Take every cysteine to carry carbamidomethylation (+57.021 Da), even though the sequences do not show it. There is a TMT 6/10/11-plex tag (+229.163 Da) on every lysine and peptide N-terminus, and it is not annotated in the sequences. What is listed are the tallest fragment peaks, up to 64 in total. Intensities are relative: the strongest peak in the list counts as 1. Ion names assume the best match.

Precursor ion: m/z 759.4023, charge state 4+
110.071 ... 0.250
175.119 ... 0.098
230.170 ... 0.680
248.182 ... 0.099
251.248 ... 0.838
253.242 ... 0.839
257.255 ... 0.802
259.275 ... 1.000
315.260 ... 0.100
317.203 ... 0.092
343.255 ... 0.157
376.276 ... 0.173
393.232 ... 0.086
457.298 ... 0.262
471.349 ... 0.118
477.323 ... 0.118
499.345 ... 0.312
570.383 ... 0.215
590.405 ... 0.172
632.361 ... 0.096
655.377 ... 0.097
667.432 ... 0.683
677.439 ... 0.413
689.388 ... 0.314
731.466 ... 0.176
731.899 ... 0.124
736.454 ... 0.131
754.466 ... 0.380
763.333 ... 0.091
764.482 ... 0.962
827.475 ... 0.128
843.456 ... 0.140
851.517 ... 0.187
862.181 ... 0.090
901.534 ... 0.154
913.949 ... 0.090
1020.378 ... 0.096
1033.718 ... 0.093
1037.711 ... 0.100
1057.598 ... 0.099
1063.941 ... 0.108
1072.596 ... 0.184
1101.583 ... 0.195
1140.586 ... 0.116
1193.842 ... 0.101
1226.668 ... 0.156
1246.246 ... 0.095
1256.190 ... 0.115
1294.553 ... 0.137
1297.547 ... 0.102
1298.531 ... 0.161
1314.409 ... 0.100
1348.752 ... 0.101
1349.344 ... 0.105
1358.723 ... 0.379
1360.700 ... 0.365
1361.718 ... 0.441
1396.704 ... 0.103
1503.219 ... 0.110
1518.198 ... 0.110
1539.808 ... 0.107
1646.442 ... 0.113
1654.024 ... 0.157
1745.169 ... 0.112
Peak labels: 376.276 [y1 +K], 477.323 [y2 +T], 590.405 [y3 +L], 677.439 [y4 +S], 901.534 [y6 +HS], 1226.668 [y9 +PNN], 1072.596 [b6], 1348.752 [b8 +YL], 731.899 [b9(2+) +N], 110.071 [imm. H], 230.170 [tag ion]
Ranked matches:
1. KSDPADYLNMTNPNNHSSLTK, 98%
Modified residues: only the fixed ones | Molecular formula: C122[13C]12H215N32[15N]3O42S | Theoretical neutral mass: 3033.5798 Da | Explained intensity: 17% | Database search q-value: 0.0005 | Protein's organism: Mytilus galloprovincialis | Measured neutral mass: 3033.580 Da | Residues whose order the peaks leave open: K1-D6, Y7-L8, M10-N12, P13-N15, H16-S17

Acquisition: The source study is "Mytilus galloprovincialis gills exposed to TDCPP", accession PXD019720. Sampled organism(s): Mytilus galloprovincialis. Sample details: run type: fraction series; material: gills; mixed conditions: control, solvent control (acetone) and TDCPP 10 µg/L at 7 and 28 days; extract: high pH reversed-phase peptide fraction; fraction: fraction 7. The protease used was trypsin. Mass spectrometer: LTQ Orbitrap Elite.